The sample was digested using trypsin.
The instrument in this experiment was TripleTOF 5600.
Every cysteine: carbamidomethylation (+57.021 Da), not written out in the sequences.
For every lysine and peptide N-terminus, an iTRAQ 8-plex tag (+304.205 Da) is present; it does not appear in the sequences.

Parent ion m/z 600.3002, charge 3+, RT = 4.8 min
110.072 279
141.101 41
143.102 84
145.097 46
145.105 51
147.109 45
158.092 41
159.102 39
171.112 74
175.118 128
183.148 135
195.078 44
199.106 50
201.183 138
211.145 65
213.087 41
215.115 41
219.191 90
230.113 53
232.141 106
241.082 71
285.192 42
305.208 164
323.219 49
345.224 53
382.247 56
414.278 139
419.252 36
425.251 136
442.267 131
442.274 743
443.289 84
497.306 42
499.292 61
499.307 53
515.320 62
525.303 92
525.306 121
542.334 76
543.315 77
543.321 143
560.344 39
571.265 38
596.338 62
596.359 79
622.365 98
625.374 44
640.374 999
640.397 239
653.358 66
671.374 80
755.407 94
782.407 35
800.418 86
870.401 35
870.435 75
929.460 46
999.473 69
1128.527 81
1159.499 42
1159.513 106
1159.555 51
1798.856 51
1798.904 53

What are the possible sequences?
HTQEEDDPTPIGR, probability 0.99

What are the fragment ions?
- H immonium, 110.07
- y1-NH3, 158.09
- int. IG, 171.11
- y1, 175.12
- int. PI-CO, 183.15
- int. PT, 199.11
- int. PI, 211.15
- int. DP, 213.09
- y2-NH3, 215.12
- int. TQ, 230.11
- y2, 232.14
- y3, 345.22
- a1, 414.28
- y4-NH3, 425.25
- b1, 442.27
- a2, 515.32
- b2-H2O, 525.31
- b2, 543.32
- b7-H2O 2+, 571.27
- y6-H2O, 622.37
- y6, 640.37
- b3-H2O, 653.36
- b3, 671.37
- y7, 755.41
- b4-H2O, 782.41
- b4, 800.42
- y8, 870.44
- b5, 929.46
- y9, 999.47
- y10, 1128.53
- b7, 1159.51

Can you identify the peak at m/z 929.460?
m/z 929.460 = b5; the first 5 residues (HTQEE), charge 1+.